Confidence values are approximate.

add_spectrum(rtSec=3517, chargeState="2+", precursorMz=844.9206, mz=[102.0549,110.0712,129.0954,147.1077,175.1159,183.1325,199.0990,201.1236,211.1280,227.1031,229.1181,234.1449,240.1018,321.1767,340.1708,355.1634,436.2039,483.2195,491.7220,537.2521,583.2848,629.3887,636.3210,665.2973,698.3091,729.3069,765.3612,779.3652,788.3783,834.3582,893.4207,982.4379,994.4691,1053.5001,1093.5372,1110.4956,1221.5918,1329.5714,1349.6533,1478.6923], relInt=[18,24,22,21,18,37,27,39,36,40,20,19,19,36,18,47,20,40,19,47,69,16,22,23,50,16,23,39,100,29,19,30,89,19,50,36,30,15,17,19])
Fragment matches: [(102.0549, "imm. E"), (201.1236, "internal VT"), (227.1031, "internal PE"), (229.1181, "internal EV"), (234.1449, "y2"), (321.1767, "y3"), (355.1634, "internal PEQ"), (436.2039, "y4"), (483.2195, "internal PEQQ"), (537.2521, "y5"), (636.3210, "y6"), (765.3612, "y7"), (779.3652, "y14-H2O++"), (788.3783, "y14++"), (893.4207, "y8"), (994.4691, "y9"), (1093.5372, "y10"), (1221.5918, "y11"), (1349.6533, "y12"), (1478.6923, "y13")]
Suggested sequence: IPEQQVTQEVTDSSK [very high]
Mods: none
Monoisotopic mass: 1687.8265 Da
Bond coverage: 13 of 14
Neutral mass: 1687.827 Da

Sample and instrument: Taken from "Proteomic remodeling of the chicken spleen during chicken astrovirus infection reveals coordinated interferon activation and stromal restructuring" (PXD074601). The sample originates from Gallus gallus. Recorded for this sample: strain: specific-pathogen-free White Leghorn; material: spleen; time: 4 days post-infection. Digestion of the proteins employed trypsin. Instrument used: Q Exactive.